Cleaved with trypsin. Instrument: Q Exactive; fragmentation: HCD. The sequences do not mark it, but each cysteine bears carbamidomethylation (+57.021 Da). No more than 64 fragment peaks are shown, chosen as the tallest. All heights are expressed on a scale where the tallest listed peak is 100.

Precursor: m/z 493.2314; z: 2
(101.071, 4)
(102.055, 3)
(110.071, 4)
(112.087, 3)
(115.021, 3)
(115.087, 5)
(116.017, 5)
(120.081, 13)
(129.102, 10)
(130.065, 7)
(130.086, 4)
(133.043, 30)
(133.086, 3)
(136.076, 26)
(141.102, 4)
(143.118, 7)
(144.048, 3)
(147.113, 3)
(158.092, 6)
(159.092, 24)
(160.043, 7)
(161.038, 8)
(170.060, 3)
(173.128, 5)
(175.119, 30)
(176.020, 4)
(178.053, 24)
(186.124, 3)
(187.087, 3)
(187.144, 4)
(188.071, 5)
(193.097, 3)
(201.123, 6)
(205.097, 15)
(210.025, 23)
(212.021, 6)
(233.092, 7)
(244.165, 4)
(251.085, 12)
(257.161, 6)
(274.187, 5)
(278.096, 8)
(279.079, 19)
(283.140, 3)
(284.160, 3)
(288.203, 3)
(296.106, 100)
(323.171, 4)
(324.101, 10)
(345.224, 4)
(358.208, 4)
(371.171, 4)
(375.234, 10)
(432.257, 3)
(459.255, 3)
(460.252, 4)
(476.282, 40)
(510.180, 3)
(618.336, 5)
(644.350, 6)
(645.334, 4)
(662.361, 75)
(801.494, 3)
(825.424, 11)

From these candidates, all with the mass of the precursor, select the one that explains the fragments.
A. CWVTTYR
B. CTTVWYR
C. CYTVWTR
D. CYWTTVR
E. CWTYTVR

Best fit: D

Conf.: 99%
Annotation: imm(R-17) (112.087); a1 (133.043); imm(Y) (136.076); y1-17 (158.092); imm(W) (159.092); int. TV-28 (173.128); y1 (175.119); int. TV (201.123); y2-17 (257.161); y2 (274.187); a2 (296.106); y5-17^2+ (323.171); b2 (324.101); y3-17 (358.208); y3 (375.234); y4-17 (459.255); y4 (476.282); b3 (510.180); y5-18 (644.350); y5-17 (645.334); y5 (662.361); y6 (825.424)